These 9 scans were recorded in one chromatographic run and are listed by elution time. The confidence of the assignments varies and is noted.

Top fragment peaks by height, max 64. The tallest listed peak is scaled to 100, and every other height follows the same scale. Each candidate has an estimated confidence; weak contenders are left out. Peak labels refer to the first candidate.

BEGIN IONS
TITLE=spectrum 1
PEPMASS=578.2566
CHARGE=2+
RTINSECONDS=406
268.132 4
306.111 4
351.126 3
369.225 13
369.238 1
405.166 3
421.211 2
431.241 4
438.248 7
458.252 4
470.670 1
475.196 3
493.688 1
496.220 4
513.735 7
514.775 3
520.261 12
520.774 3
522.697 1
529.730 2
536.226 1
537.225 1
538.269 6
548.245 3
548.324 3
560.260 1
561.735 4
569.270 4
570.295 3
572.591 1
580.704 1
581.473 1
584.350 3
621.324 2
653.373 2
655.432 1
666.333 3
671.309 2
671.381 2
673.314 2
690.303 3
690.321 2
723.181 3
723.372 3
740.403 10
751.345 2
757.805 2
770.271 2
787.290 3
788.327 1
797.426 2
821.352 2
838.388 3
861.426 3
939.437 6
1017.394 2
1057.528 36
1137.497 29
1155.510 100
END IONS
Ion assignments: 369.225 [y3] | 536.226 [y4] | 751.345 [y6] | 838.388 [y7] | 939.437 [y8] | 513.735 [y9(2+)] | 405.166 [b4] | 787.290 [b7] | 438.248 [y4-H3PO4] | 653.373 [y6-H3PO4] | 740.403 [y7-H3PO4] | 821.352 [y7-NH3] | 770.271 [b7-NH3] | 1155.510 [p]
Putative IDs:
* ESTSSKS(ph)PPR (90%)
* ESTSS(ph)KSPPR (10%)

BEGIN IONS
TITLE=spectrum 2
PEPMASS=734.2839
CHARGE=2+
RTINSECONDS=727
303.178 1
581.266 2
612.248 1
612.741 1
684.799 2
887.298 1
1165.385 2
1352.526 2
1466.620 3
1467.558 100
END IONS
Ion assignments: 303.178 [y3] | 581.266 [y5] | 612.248 [y9(2+)] | 1352.526 [y10] | 887.298 [b6] | 1165.385 [b8] | 1467.558 [p]
Putative IDs:
* DEY(ph)RQDYDAGR (90%)

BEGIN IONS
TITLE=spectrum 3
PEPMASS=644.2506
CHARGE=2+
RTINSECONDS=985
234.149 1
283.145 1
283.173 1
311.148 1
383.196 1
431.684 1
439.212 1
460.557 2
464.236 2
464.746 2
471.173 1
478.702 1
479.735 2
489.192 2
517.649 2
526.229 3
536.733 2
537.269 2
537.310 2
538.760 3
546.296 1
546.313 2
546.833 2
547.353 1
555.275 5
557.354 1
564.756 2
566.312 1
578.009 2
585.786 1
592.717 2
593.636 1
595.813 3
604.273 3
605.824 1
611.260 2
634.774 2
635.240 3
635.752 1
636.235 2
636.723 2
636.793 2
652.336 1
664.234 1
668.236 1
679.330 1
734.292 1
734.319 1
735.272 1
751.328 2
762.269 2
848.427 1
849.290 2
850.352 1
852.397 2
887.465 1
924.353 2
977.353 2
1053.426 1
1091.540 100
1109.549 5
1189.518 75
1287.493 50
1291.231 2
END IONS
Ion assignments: 762.269 [y5] | 849.290 [y6] | 977.353 [y7] | 489.192 [y7(2+)] | 526.229 [b4] | 751.328 [y6-H3PO4] | 283.145 [a2] | 635.240 [p-H2O(2+)] | 1287.493 [p]
Putative IDs:
* YFQSPS(ph)RS(ph)R (85%)

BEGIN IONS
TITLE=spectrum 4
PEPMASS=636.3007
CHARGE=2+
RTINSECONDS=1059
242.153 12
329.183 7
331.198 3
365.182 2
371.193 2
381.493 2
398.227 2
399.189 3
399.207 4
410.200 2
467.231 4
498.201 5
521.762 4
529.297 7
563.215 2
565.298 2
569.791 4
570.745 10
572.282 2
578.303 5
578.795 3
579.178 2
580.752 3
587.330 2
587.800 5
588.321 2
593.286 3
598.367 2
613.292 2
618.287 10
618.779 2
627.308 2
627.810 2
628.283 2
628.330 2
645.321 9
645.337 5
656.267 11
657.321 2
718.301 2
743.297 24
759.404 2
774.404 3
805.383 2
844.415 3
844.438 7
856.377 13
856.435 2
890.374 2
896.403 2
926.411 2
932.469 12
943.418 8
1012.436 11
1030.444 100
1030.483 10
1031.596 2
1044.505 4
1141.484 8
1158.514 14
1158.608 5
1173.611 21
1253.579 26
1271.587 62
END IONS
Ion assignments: 331.198 [y3] | 498.201 [y4] | 656.267 [y6] | 743.297 [y7] | 856.377 [y8] | 943.418 [y9] | 1030.444 [y10] | 1158.514 [y11] | 242.153 [b2] | 329.183 [b3] | 529.297 [b5] | 774.404 [b8] | 645.321 [y7-H3PO4] | 932.469 [y10-H3PO4] | 1012.436 [y10-H2O] | 1141.484 [y11-NH3] | 570.745 [y11-H2O(2+)] | 399.189 [b4-NH3] | 1271.587 [p]
Putative IDs:
* IQSSLSSAS(ph)PSK (95%)

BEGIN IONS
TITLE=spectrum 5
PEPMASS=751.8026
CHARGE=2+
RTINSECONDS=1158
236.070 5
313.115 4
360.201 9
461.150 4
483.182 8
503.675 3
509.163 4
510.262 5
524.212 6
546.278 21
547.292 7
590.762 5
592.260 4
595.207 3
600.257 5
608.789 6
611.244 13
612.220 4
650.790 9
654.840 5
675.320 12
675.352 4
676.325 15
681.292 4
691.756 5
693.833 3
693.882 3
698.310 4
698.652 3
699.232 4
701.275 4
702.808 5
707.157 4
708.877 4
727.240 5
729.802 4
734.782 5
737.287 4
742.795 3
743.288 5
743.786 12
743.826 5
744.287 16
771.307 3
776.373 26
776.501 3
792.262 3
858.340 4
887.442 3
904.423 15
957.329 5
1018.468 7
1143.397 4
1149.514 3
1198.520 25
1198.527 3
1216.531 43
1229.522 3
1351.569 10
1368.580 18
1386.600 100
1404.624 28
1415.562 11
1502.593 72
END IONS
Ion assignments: 360.201 [y3] | 546.278 [y4] | 675.320 [y5] | 776.373 [y6] | 904.423 [y7] | 1018.468 [y8] | 1415.562 [y11] | 727.240 [b6] | 957.329 [b8] | 1143.397 [b9] | 1216.531 [y10-H3PO4] | 699.232 [a6] | 702.808 [p-H3PO4(2+)] | 742.795 [p-H2O(2+)] | 743.288 [p-NH3(2+)] | 1502.593 [p]
Putative IDs:
* STS(ph)ENQTEWNAR (90%)
* S(ph)TSENQTEWNAR (5%)

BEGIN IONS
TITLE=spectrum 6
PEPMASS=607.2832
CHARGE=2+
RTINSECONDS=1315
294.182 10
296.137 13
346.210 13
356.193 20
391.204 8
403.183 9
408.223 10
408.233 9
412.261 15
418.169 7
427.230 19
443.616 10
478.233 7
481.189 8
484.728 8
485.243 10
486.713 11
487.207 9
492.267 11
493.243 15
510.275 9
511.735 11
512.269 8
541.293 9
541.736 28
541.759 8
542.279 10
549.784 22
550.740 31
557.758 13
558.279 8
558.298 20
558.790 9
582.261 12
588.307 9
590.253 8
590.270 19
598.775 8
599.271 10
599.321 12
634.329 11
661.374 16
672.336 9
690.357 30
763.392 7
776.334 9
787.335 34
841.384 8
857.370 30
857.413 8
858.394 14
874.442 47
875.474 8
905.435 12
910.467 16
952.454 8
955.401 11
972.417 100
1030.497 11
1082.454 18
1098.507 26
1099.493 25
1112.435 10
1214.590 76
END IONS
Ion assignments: 294.182 [y2] | 408.223 [y3] | 787.335 [y6] | 972.417 [y8] | 486.713 [y8(2+)] | 550.740 [y9(2+)] | 356.193 [b3] | 427.230 [b4] | 391.204 [y3-NH3] | 588.307 [y5-H2O] | 874.442 [y8-H3PO4] | 955.401 [y8-NH3] | 1082.454 [y9-H2O] | 541.736 [y9-H2O(2+)] | 510.275 [b5-H3PO4] | 558.298 [p-H3PO4(2+)] | 598.775 [p-NH3(2+)] | 599.271 [p-NH3(2+) iso1]
Putative IDs:
* LQNAT(ph)PTNFK (85%)
* LQNATPT(ph)NFK (15%)

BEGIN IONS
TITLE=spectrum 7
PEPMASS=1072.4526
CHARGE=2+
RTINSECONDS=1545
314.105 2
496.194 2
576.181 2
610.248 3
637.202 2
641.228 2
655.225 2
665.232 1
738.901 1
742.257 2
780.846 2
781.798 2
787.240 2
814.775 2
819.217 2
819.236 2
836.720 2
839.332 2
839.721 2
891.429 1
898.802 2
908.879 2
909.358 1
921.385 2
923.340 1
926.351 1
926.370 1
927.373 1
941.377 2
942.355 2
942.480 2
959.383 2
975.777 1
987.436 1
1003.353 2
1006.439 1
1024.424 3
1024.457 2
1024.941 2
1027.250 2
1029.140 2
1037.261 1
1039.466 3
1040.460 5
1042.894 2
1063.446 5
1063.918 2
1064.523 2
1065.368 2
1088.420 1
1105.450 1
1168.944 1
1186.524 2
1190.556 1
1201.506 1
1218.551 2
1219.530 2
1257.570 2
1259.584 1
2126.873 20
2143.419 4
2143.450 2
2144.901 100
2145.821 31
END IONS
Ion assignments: 496.194 [y4] | 610.248 [y5] | 839.332 [y7] | 926.370 [y8] | 1039.466 [y9] | 1186.524 [y10] | 1257.570 [y11] | 1105.450 [b10] | 1218.551 [b11] | 909.358 [y8-NH3] | 655.225 [b6-NH3] | 742.257 [b7-NH3] | 1088.420 [b10-NH3] | 1201.506 [b11-NH3] | 1063.446 [p-H2O(2+)] | 1063.918 [p-NH3(2+)] | 927.373 [y8 iso1]
Putative IDs:
* QPEDDSSQAFISTQNGS(ph)PR (90%)

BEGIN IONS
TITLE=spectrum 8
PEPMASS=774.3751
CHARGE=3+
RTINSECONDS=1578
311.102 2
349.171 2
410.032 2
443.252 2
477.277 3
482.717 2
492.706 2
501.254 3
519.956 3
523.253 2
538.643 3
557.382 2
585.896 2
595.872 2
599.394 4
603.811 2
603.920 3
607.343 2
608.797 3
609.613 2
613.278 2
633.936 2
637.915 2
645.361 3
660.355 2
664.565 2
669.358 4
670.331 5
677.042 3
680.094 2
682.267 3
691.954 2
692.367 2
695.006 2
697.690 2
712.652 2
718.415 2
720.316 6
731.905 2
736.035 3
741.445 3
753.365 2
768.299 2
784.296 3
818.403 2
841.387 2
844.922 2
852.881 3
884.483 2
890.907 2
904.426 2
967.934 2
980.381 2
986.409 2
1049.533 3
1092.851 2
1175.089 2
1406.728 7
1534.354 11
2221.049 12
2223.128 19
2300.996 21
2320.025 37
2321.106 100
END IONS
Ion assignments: 349.171 [y3] | 492.706 [y9(2+)] | 613.278 [y12(2+)] | 884.483 [b9] | 669.358 [b14(2+)] | 670.331 [y14-H3PO4(2+)] | 603.811 [b13-H2O(2+)] | 660.355 [b14-H2O(2+)] | 1406.728 [b15-H3PO4] | 2321.106 [p]
Putative IDs:
* KKPGDASSLPDAGLS(ph)PGSQVDSK (40%)
* KKPGDASSLPDAGLSPGS(ph)QVDSK (15%)

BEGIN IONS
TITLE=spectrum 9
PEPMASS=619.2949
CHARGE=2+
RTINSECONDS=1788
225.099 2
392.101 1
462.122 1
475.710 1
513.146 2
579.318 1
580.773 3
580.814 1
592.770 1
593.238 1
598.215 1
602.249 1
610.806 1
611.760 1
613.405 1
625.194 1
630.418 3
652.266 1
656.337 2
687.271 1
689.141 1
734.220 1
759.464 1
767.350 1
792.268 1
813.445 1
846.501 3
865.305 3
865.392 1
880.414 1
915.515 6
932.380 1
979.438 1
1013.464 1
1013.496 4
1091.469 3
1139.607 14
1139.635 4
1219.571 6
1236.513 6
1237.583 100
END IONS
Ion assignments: 630.418 [y6] | 759.464 [y7] | 846.501 [y8] | 1013.496 [y9] | 225.099 [b2] | 392.101 [b3] | 865.305 [b8] | 1091.469 [b10] | 915.515 [y9-H3PO4] | 880.414 [b9-H3PO4] | 1237.583 [p]
Putative IDs:
* SHS(ph)SESLGILK (90%)

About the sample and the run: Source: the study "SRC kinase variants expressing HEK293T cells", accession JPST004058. The biological material was derived from Homo sapiens. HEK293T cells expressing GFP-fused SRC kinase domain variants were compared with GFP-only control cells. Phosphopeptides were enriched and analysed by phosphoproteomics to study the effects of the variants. Conditions of this sample: strain: HEK293T; material: cell lysate; extract: TiO2 phosphopeptide enrichment. Cleaved with trypsin.